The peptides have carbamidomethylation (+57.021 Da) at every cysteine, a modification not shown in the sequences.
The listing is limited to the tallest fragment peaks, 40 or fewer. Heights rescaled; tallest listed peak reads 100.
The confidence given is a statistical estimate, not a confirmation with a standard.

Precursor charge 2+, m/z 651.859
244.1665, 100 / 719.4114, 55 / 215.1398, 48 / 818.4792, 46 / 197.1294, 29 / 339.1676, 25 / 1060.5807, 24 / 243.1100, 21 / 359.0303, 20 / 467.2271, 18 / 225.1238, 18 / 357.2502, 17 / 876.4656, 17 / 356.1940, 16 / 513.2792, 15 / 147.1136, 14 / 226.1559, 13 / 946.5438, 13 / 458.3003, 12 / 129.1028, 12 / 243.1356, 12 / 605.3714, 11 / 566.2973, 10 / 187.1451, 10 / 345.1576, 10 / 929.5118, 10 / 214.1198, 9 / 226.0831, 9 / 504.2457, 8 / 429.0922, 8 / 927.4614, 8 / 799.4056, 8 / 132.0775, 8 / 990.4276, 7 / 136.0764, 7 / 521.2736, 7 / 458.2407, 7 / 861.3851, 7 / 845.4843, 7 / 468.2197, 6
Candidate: Q[Deamidated]LNQVNFTLPK (prob. 99%)
Monoisotopic mass: 1301.6980 Da | Explained intensity: 72% | Bond coverage: 9 of 10 | Protein match: Rab11 family-interacting protein 1 (RAB11FIP1, Q6WKZ4) | Location: 285-295 | Organism: Homo sapiens | Stretches of unproven order: Q1-L2
Identified fragments: 129.10 is y1-H2O; 147.11 is y1; 214.12 is int. VN; 215.14 is a2; 225.12 is b2-H2O; 226.16 is y2-H2O; 243.11 is int. NQ; 243.14 is b2; 244.17 is y2; 339.17 is b3-H2O; 356.19 is int. LNQ; 357.25 is y3; 458.30 is y4; 467.23 is b4-H2O; 566.30 is b5-H2O; 605.37 is y5; 719.41 is y6; 818.48 is y7; 929.51 is y8-NH3; 946.54 is y8; 1060.58 is y9

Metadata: In terms of species, the sample is from Homo sapiens. Proteolytic enzyme: trypsin. Fragmentation = HCD.